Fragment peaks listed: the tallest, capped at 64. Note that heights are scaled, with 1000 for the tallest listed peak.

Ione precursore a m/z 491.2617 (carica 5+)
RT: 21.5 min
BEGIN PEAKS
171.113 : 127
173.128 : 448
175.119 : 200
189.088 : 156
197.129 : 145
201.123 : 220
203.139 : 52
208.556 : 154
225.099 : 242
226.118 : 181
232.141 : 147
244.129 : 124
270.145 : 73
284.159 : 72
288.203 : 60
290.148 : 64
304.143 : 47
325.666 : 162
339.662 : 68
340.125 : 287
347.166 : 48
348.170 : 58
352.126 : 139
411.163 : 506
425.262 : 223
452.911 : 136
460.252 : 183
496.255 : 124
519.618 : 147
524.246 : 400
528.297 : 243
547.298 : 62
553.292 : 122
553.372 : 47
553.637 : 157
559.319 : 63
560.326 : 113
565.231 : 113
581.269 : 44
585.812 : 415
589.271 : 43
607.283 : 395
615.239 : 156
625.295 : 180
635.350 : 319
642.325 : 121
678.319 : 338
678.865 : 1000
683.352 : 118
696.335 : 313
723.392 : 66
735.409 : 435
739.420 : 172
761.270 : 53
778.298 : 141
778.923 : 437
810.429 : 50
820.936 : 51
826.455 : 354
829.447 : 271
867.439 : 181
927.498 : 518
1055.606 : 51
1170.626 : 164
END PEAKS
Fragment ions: y1 = 175.119 | y2 = 288.203 | y3 = 425.262 | y6 = 739.420 | y7 = 826.455 | y8 = 927.498 | y9 = 1055.606 | y9++ = 528.297 | y10 = 1170.626 | y10++ = 585.812 | y11++ = 635.350 | y12++ = 678.865 | y12+++ = 452.911 | y13++ = 735.409 | y14++ = 778.923 | y14+++ = 519.618 | y15++ = 829.447 | b2 = 225.099 | b3 = 340.125 | b4 = 411.163 | b5 = 524.246 | b6 = 625.295 | b7 = 696.335 | y15-NH3++ = 820.936 | b6-H2O = 607.283 | b6-H2O++ = 304.143 | b7-H2O = 678.319 | b7-H2O++ = 339.662 | a5 = 496.255 | int(AV) = 171.113 | int(VT-CO) = 173.128 | int(TS) = 189.088 | int(VT) = 201.123 | int(DK) = 244.129
Ranking:
  SHDALTAVTSLSVDKTSGEKHLR: 0.99
PTMs: none
Calculated mass: 2451.2718 Da
Precursor error: +0.1 ppm
Explained intensity: 75%
Bond coverage: 19 of 22

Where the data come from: The proteins underwent trypsin digestion. Note that the data were acquired on Q Exactive with HCD fragmentation.